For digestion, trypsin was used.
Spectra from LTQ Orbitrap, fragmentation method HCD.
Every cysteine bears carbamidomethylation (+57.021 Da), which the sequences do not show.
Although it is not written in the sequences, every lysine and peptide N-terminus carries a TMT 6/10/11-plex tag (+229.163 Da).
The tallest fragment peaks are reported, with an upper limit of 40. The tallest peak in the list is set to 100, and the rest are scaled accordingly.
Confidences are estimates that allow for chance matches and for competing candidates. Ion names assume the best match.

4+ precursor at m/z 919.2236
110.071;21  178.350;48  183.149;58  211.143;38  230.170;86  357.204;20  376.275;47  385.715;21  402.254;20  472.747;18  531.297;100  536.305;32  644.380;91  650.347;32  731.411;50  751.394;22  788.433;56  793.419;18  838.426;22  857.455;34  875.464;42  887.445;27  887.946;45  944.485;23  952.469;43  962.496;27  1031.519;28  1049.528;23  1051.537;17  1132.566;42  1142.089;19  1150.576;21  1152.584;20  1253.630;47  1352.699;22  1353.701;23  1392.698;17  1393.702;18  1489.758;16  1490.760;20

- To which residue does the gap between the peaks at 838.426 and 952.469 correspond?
  Gap of 114.043 observed, consistent with residue mass 114.043 for asparagine (N).

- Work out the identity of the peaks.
  110.071	Imm-H
183.149	internal PI-CO
211.143	internal PI
230.170	whole tag
376.275	y1
402.254	b2
531.297	b3
536.305	y2
644.380	b4
650.347	y3
731.411	b5
751.394	y4
788.433	b6
838.426	y5
857.455	b7-H2O
875.464	b7
944.485	b8-H2O
952.469	y6
962.496	b8
1031.519	b9-H2O
1049.528	b9
1051.537	y7
1132.566	b10-H2O
1150.576	b10
1152.584	y8
1253.630	y9
1352.699	y10
1353.701	y10 isotope
1392.698	b12
1393.702	b12 isotope
1489.758	b13
1490.760	b13 isotope

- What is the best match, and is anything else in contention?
  TAELSGSSSTLEPIISSSAHHVTTVNSTNCK - 99%